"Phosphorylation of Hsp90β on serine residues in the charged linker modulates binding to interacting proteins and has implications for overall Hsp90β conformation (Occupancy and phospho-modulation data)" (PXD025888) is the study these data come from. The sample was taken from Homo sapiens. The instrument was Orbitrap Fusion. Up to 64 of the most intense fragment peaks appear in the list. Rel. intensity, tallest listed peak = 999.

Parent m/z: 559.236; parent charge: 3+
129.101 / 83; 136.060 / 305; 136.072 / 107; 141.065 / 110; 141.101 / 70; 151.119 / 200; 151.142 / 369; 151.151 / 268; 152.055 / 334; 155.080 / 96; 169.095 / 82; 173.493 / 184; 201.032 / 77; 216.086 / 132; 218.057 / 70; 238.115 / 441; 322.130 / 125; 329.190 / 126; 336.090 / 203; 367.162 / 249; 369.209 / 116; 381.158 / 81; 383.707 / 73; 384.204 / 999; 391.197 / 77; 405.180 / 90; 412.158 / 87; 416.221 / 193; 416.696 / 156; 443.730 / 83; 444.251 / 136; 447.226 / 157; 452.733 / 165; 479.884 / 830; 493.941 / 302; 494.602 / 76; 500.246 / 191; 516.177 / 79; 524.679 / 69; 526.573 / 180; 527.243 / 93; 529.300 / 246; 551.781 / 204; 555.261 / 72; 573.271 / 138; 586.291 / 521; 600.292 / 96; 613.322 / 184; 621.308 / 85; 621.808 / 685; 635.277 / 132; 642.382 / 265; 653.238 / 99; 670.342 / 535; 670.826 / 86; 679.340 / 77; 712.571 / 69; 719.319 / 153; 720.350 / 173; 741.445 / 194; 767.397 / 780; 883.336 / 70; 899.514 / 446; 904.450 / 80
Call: S[Phospho]APAS[Phospho]PTHPGLMSPR[Label:13C(6)15N(4)]
Match confidence: 98%
Modified residues: phosphorylation on S1, phosphorylation on S5 and a heavy SILAC label on R15; From protein: Forkhead box protein K1 (FOXK1, P85037); Protein's organism: Homo sapiens; Precursor neutral mass: 1674.686 Da; Residues whose order the peaks leave open: S1-A2, P6-T7, S13-R15
Peak identities:
129.101 / 83 ?; 136.060 / 305 ?; 136.072 / 107 ?; 141.065 / 110 b2-H3PO4; 141.101 / 70 int. AP-CO; 151.119 / 200 ?; 151.142 / 369 ?; 151.151 / 268 ?; 152.055 / 334 ?; 155.080 / 96 int. PG; 169.095 / 82 int. AP; 173.493 / 184 ?; 201.032 / 77 ?; 216.086 / 132 ?; 218.057 / 70 ?; 238.115 / 441 b3-H3PO4; 322.130 / 125 ?; 329.190 / 126 ?; 336.090 / 203 b3; 367.162 / 249 ?; 369.209 / 116 y3; 381.158 / 81 ?; 383.707 / 73 ?; 384.204 / 999 y7^2; 391.197 / 77 ?; 405.180 / 90 ?; 412.158 / 87 ?; 416.221 / 193 ?; 416.696 / 156 ?; 443.730 / 83 y8-H2O^2; 444.251 / 136 ?; 447.226 / 157 ?; 452.733 / 165 y8^2; 479.884 / 830 y13^3; 493.941 / 302 ?; 494.602 / 76 ?; 500.246 / 191 y4; 516.177 / 79 ?; 524.679 / 69 ?; 526.573 / 180 p-H3PO4^3; 527.243 / 93 ?; 529.300 / 246 ?; 551.781 / 204 y10^2; 555.261 / 72 ?; 573.271 / 138 ?; 586.291 / 521 y11-H3PO4^2; 600.292 / 96 ?; 613.322 / 184 y5; 621.308 / 85 ?; 621.808 / 685 y12-H3PO4^2; 635.277 / 132 y11^2; 642.382 / 265 ?; 653.238 / 99 ?; 670.342 / 535 y6; 670.826 / 86 ?; 679.340 / 77 ?; 712.571 / 69 ?; 719.319 / 153 y13^2; 720.350 / 173 ?; 741.445 / 194 ?; 767.397 / 780 y7; 883.336 / 70 ?; 899.514 / 446 ?; 904.450 / 80 y8